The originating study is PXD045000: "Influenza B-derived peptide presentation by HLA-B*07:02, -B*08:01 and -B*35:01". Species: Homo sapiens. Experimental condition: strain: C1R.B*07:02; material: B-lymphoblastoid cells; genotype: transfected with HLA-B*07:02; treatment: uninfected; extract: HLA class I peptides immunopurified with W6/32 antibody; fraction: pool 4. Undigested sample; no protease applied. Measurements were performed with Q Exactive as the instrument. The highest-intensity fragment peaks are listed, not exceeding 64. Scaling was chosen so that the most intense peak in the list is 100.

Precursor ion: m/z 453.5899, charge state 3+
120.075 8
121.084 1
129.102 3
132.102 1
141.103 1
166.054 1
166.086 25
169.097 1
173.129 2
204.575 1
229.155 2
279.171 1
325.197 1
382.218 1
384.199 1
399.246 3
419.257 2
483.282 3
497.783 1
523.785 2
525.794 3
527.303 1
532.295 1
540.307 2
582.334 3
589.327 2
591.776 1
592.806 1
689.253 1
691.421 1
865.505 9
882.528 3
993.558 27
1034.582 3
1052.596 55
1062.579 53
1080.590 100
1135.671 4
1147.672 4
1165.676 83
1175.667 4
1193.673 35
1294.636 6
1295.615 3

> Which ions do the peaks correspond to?
1080.590 b10, 1165.676 a11, 1052.596 a10, 1062.579 b10-18, 1193.673 b11, 993.558 b9, 166.086 y1, 865.505 b8, 1175.667 b11-18, 589.327 y5-18, 279.171 y2, 169.097 b2, 325.197 b3, 141.103 a2

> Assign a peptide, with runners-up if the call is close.
APRRPSSLQSLF
Confidence: 99%
Other contenders: none found

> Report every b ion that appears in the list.
b2, b3, b8, b9, b10 and b11.

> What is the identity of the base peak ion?
Assignment for m/z 1080.590: b10, i.e. the first 10 residues (APRRPSSLQS), charge 1+.